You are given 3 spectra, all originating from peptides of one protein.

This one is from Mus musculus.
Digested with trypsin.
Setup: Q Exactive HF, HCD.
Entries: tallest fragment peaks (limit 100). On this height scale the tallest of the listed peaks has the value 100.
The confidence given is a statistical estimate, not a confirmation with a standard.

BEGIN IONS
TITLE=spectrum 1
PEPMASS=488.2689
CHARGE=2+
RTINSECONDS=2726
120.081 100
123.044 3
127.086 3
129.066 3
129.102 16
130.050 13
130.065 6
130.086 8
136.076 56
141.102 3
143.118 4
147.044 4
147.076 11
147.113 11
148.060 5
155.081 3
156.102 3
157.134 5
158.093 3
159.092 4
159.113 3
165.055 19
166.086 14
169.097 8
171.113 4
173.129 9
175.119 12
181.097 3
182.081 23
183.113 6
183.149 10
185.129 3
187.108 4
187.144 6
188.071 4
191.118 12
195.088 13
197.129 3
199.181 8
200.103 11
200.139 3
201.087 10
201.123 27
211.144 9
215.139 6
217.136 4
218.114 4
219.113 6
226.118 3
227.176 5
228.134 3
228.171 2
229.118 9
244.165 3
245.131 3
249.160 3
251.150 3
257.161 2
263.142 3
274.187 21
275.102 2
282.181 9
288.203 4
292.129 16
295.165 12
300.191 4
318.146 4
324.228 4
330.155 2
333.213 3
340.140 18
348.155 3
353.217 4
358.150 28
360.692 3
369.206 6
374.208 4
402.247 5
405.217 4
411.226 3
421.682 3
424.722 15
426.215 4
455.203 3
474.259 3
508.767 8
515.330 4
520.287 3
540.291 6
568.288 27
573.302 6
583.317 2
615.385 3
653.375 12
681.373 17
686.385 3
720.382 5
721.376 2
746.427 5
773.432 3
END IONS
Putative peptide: HGYPLILY (very high, 98%)
Annotated peaks: y1 at 182.081; y2 at 295.165; b2 at 195.088; b3 at 358.150; b4 at 455.203; b5 at 568.288; b6 at 681.373; b3-H2O at 340.140; a3 at 330.155; a5 at 540.291; a6 at 653.375; int. GYP at 318.146; int. PLI at 324.228; int. YPL at 374.208; Y immonium at 136.076

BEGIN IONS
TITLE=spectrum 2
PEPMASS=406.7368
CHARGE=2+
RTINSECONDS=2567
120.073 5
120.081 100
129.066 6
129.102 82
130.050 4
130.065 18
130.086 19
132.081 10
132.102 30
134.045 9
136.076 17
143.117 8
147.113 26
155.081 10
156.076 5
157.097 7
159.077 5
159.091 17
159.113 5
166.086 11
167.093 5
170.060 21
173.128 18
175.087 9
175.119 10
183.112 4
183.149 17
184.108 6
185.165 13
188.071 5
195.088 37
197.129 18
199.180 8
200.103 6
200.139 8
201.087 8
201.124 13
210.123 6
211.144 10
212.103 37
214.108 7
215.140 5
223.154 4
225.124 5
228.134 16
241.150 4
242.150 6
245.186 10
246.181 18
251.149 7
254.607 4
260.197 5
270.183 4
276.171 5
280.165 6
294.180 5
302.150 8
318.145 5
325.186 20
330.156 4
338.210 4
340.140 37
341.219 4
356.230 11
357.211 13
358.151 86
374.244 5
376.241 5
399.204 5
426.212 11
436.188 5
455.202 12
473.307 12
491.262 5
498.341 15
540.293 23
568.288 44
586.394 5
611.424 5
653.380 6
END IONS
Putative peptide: HGYPLIL (high, 90%)
Annotated peaks: y1 at 132.102; y2 at 245.186; b2 at 195.088; b3 at 358.151; b4 at 455.202; b5 at 568.288; b3-H2O at 340.140; a2 at 167.093; a3 at 330.156; a5 at 540.293; int. GYP at 318.145; Y immonium at 136.076

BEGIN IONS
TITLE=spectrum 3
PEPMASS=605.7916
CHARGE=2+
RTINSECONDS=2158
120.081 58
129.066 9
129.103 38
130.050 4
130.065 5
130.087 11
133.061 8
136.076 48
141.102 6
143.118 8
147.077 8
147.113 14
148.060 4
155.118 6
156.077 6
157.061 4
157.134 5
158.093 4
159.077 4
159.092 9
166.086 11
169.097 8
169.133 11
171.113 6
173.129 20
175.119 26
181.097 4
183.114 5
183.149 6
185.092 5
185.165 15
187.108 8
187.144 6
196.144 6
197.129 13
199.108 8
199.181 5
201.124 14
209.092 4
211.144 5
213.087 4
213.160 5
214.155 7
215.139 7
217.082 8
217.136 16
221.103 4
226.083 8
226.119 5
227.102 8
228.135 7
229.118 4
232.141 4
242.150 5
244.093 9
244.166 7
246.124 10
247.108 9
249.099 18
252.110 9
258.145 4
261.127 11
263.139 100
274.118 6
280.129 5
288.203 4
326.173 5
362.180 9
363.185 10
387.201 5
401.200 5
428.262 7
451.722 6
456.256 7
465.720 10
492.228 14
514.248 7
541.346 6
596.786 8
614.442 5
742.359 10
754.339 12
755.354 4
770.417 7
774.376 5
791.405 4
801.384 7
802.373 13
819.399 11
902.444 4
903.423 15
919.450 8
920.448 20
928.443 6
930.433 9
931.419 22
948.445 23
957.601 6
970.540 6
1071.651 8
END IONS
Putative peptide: QYLREEEPF (very high, 98%)
Annotated peaks: y1 at 166.086; y2 at 263.139; y7 at 919.450; b6 at 819.399; b7 at 948.445; b2-H2O at 274.118; b3-H2O at 387.201; b6-H2O at 801.384; b6-NH3 at 802.373; b6-H2O^2 at 401.200; b7-H2O at 930.433; b7-NH3 at 931.419; b7-H2O^2 at 465.720; b8-H2O^2 at 514.248; a6 at 791.405; a7 at 920.448; precursor-H2O^2 at 596.786; F immonium at 120.081; Y immonium at 136.076

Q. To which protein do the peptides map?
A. 3-hydroxyisobutyrate dehydrogenase, mitochondrial (Hibadh, Q99L13).

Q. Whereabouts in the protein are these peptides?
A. HGYPLIL (60-66), HGYPLILY (60-67), QYLREEEPF (327-335).

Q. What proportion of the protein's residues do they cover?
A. Sequence coverage is 5% (17 of 335 residues).